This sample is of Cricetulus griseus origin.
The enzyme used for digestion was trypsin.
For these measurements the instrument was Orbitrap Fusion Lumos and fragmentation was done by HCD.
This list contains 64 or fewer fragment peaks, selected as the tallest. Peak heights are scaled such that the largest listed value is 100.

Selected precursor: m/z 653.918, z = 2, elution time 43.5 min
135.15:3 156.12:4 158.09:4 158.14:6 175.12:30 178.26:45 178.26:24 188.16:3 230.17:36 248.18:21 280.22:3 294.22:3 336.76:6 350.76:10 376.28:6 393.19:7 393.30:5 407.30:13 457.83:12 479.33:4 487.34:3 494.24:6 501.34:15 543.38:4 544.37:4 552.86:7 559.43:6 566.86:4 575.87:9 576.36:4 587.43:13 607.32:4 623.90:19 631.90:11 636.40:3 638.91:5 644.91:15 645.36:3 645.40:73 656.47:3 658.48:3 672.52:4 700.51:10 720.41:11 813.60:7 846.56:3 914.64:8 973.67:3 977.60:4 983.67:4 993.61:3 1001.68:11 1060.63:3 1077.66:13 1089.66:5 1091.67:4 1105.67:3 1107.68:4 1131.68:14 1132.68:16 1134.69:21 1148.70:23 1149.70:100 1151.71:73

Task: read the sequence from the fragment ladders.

For precursor m/z 653.918 and charge 2+: neutral mass 1305.821 Da.

We read the y series from the C-terminus, starting from water plus a proton (19.018):
y1 175.12: +156.10 = R
y3 393.19: +218.07 = a gap, perhaps A + M(+15.99), or M + S
y4 494.24: +101.05 = T
y5 607.32: +113.08 = L/I
y6 720.41: +113.09 = L/I
From the last y ion up to MH+: 586.42 = K(+229.16) with the terminal +229.16

Reading from the N-terminal end, the b series starts at a proton (1.007):
b1 587.43: +586.42 = K(+229.16) with the terminal +229.16
b2 700.51: +113.08 = L/I
b3 813.60: +113.09 = L/I
b4 914.64: +101.04 = T
b5 1001.68: +87.04 = S
Beyond the last b ion, up to the whole peptide (MH+, less water): 287.14 = a gap, perhaps M + R, or T + W

The complement of y 175.12 lies 131.04 from b 1001.68: M

The matched sequence, [+229.1629]-K[+229.1629]LITSMR, has a theoretical mass of 1305.821 Da. Telling L from I takes more than these masses.

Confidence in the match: very strong
Matched peaks: 175.12 = y1 +R, 393.19 = y3 +SM, 494.24 = y4 +T, 607.32 = y5 +I, 720.41 = y6 +L, 587.43 = b1 +[+229.1629]-K[+229.1629], 700.51 = b2 +L, 813.60 = b3 +I, 914.64 = b4 +T, 457.83 = b4^2, 1001.68 = b5 +S, 501.34 = b5^2, 566.86 = b6^2 +M, 158.09 = y1-17, 983.67 = b5-18, 559.43 = a1, 672.52 = a2, 973.67 = a5, 644.91 = precursor-18^2, 645.40 = precursor-17^2, 230.17 = tag ion